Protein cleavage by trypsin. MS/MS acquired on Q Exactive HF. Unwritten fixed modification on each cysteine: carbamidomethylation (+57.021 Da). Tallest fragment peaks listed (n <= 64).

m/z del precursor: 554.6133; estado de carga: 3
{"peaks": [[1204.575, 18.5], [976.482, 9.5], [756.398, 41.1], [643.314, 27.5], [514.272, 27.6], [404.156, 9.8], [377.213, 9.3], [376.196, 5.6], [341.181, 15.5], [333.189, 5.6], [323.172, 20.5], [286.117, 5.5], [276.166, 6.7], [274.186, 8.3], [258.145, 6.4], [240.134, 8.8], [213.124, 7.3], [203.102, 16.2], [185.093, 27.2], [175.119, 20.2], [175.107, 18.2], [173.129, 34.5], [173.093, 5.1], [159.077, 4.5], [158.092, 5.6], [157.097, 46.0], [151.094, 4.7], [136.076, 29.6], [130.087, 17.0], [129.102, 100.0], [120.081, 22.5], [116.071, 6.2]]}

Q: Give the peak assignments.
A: 129.102 -> a2, 136.076 -> imm(Y), 157.097 -> b2, 158.092 -> y1-17, 175.107 -> int. TT-28, 175.119 -> y1, 185.093 -> int. TT-18, 203.102 -> int. TT, 240.134 -> b3-18, 258.145 -> b3, 276.166 -> y2, 286.117 -> int. GGNG, 341.181 -> b4-18, 377.213 -> y3, 514.272 -> y4, 643.314 -> y5, 756.398 -> y6, 976.482 -> y8, 1204.575 -> y11

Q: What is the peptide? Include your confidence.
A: GVTTVGGNGYLEHTTR, 99%

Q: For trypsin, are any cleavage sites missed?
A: Zero missed sites.

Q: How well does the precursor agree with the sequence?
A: The calculated m/z comes out at 554.6129, for an error of +0.7 ppm.